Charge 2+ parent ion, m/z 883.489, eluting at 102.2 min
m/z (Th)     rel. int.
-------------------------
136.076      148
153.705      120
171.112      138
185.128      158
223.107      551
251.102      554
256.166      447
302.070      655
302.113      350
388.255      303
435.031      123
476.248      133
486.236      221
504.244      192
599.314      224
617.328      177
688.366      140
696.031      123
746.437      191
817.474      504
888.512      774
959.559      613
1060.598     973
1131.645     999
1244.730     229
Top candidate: SYLGTLATAAATTGVAGLK [99%]
Modified residues: none
Share of listed intensity explained: 74%
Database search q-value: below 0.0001
Measured neutral mass: 1764.963 Da
Marked peaks: y4 388.255; y8 746.437; y9 817.474; y10 888.512; y11 959.559; y12 1060.598; y13 1131.645; y14 1244.730; b2 251.102; b5-H2O 504.244; b6-H2O 617.328; b7-H2O 688.366; a2 223.107; internal-LG 171.112; internal-LA 185.128; Imm-Y 136.076

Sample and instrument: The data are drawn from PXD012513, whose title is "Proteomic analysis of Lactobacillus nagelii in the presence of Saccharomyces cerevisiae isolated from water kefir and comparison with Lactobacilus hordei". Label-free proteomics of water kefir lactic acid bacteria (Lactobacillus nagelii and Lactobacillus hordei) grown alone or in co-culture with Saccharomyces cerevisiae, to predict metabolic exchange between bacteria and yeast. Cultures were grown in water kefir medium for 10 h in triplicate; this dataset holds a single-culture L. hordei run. The enzyme used for digestion was trypsin. Mass spectrometer Q Exactive HF, fragmentation HCD.